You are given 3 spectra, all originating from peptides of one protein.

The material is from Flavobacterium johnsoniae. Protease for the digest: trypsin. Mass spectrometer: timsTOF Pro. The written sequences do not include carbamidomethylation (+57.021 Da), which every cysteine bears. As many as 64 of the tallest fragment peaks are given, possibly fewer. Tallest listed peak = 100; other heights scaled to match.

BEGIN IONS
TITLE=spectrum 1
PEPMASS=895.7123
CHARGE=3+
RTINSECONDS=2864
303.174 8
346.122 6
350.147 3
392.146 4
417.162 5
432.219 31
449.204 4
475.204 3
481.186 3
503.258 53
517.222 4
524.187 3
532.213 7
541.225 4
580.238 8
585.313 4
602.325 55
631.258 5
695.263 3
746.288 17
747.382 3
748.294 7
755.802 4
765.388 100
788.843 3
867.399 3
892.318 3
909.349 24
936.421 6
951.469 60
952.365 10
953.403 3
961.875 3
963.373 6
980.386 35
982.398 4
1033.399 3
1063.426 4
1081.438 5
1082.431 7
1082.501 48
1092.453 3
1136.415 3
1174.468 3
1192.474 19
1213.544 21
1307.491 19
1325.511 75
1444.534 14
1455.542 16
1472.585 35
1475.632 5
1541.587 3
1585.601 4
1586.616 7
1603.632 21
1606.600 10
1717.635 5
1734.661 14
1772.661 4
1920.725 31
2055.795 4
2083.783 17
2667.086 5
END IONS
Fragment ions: 303.174 y2 +QR | 432.219 y3 +E | 503.258 y4 +A | 602.325 y5 +V | 765.388 y6 +Y | 951.469 y7 +W | 1082.501 y8 +M | 1213.544 y9 +M | 1475.632 y11 +DF | 517.222 b4 | 631.258 b5 +N | 746.288 b6 +D | 909.349 b7 +Y | 980.386 b8 +A | 1081.438 b9 +T | 541.225 b9++ | 1325.511 b11 +ED | 1472.585 b12 +F | 1603.632 b13 +M | 1734.661 b14 +M | 1920.725 b15 +W | 2083.783 b16 +Y | 747.382 y6-H2O | 892.318 b7-NH3 | 963.373 b8-NH3 | 1063.426 b9-H2O | 532.213 b9-H2O++ | 1192.474 b10-H2O | 1307.491 b11-H2O | 1455.542 b12-NH3 | 1585.601 b13-H2O | 1586.616 b13-NH3 | 1717.635 b14-NH3 | 952.365 b15-NH3++ | 1033.399 b16-H2O++ | 2055.795 a16 | 346.122 internal-TED | 350.147 internal-WY | 392.146 internal-EDF | 417.162 internal-ATED | 481.186 internal-MWY
Possible peptides:
1. CRAENDYATEDFMMWYVAEQR (very strong)

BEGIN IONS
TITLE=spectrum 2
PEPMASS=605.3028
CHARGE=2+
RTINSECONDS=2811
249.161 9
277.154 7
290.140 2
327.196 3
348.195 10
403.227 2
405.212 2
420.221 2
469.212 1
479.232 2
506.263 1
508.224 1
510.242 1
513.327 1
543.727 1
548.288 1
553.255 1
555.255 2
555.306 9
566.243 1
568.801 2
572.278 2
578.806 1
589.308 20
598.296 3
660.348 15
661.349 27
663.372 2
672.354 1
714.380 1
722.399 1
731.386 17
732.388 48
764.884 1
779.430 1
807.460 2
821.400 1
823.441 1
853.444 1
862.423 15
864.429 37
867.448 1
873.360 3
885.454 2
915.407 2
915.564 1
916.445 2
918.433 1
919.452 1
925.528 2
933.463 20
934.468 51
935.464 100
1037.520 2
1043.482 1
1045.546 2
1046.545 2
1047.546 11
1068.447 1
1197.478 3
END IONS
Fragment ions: 403.227 y3 +LDR | 589.308 y4 +W | 660.348 y5 +A | 731.386 y6 +A | 862.423 y7 +M | 933.463 y8 +A | 1046.545 y9 +L | 277.154 b2 +YL | 348.195 b3 +A | 479.232 b4 +M | 572.278 y4-NH3 | 916.445 y8-NH3 | 249.161 a2
Possible peptides:
1. YLAMAAWLDR (strong)

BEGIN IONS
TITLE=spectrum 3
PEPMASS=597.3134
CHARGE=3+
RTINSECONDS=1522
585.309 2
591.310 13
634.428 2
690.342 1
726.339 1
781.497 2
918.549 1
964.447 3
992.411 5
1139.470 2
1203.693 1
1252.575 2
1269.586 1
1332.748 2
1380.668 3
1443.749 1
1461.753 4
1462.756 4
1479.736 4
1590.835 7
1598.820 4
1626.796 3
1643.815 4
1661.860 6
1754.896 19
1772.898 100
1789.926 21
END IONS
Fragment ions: 634.428 y5 | 781.497 y6 +F | 918.549 y7 +H | 1203.693 y9 +RE | 1332.748 y10 +E | 1590.835 y12 +EE | 1661.860 y13 +A | 1269.586 b10 | 1643.815 b13 +KVF | 992.411 b8-NH3 | 1139.470 b9-NH3 | 1380.668 b11-NH3 | 690.342 b11-H2O++ | 1479.736 b12-NH3 | 1626.796 b13-NH3 | 591.310 p-H2O+++ | 1789.926 p
Possible peptides:
1. QAEEEREHFLKVFK (very strong)

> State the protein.
Ferritin (SAMN05444388_109126, A0A1M5S586).

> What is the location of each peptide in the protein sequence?
YLAMAAWLDR (33-42), QAEEEREHFLKVFK (55-68), CRAENDYATEDFMMWYVAEQR (117-137).

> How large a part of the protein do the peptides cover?
The covered part amounts to 45 of 172 residues (26%).